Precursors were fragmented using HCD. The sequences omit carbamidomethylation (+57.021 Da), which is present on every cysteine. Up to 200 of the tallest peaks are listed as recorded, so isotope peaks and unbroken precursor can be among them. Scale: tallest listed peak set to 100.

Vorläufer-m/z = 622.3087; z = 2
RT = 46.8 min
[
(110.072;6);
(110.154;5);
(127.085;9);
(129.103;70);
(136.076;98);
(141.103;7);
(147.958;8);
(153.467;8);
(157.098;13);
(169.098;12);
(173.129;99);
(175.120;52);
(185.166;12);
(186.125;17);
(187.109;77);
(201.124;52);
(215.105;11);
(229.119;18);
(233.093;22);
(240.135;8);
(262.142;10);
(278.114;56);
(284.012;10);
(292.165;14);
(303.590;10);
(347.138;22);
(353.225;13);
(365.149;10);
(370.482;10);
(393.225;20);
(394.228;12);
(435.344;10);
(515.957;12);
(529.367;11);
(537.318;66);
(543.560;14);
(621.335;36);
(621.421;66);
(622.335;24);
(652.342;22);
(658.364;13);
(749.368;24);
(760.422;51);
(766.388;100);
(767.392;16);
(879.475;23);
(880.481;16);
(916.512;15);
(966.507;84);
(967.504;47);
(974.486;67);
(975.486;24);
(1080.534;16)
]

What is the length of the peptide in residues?
The peptide has 10 residues.

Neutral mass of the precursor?
By the relation M = (m/z − 1.00728) × 2, M is 1242.603 Da.

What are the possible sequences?
YNSLNDSFKR
How sure: firm
Close rivals: none found

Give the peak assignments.
* 136.076 = imm Y
* 173.129 = int(SL-CO)
* 175.120 = y(1)
* 201.124 = int(SL)
* 278.114 = b(2)
* 347.138 = b(3)-H2O
* 365.149 = b(3)
* 537.318 = y(4)
* 652.342 = y(5)
* 749.368 = y(6)-NH3
* 766.388 = y(6)
* 767.392 = y(6) isotope
* 879.475 = y(7)
* 880.481 = y(7) isotope
* 966.507 = y(8)
* 967.504 = y(8) isotope